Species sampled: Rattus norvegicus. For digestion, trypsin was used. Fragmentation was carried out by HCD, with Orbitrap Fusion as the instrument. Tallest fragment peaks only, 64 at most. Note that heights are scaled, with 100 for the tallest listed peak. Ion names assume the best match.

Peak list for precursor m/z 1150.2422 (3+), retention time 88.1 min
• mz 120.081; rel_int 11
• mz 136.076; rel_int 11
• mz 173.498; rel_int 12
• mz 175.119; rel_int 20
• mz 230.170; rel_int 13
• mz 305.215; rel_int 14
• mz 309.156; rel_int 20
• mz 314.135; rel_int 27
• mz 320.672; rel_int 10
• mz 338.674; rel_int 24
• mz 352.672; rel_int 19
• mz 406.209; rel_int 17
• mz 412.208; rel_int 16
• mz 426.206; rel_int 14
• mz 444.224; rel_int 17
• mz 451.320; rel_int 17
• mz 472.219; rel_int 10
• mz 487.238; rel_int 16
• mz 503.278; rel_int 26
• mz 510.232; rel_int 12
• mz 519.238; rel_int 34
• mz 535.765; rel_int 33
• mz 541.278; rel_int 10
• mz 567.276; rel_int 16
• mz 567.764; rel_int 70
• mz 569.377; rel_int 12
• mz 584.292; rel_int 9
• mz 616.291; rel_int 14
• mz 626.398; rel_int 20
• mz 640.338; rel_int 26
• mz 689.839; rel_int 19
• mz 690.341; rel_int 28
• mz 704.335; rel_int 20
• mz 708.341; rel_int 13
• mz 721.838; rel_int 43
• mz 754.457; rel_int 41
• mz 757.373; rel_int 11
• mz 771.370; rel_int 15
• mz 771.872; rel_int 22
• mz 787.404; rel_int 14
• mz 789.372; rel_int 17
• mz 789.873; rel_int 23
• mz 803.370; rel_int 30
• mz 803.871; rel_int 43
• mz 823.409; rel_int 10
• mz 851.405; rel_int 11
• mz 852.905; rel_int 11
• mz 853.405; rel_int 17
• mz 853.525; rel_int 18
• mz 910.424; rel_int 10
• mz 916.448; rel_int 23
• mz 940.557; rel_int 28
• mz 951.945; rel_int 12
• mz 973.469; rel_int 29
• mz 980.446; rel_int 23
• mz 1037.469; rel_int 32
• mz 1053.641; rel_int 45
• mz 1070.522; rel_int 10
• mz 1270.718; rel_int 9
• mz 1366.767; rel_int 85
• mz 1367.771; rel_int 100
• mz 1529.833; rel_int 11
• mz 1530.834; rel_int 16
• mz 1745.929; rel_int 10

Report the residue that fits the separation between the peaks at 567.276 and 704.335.
The residue matching the gap of 137.059 is histidine (H), residue mass 137.059.

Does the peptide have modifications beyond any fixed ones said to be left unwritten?
Yes, this peptide carries a TMTpro tag on the N-terminus and oxidation on M1.

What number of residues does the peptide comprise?
29 residues in total.

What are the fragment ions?
120.08 → immonium F
136.08 → immonium Y
175.12 → y1
305.22 → cleaved tag
309.16 → internal-PPN
314.14 → internal-PTD
352.67 → b3++
406.21 → internal-PPPN
426.21 → b4++
472.22 → internal-PPNY
503.28 → b2-CH4SO
510.23 → b6-H2O++
519.24 → b6++
567.28 → b2
567.76 → b7++
569.38 → y5
616.29 → b8++
626.40 → y6
640.34 → b3-CH4SO
704.34 → b3
721.84 → b10++
754.46 → y8
787.40 → b4-CH4SO
803.37 → b11++
803.87 → b11++ 13C
823.41 → a4
851.41 → b4
852.91 → b12++
853.41 → b12++ 13C
853.53 → y9
916.45 → b5-CH4SO
940.56 → y10
973.47 → b6-CH4SO
980.45 → b5
1037.47 → b6
1053.64 → y11
1070.52 → b7-CH4SO
1366.77 → y14
1367.77 → y14 13C
1529.83 → y15
1530.83 → y15 13C

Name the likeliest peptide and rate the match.
(+304.21)-M(+15.99)DHFEGPPPNYVNTYPTDLSVGAGPAILR, probability 0.99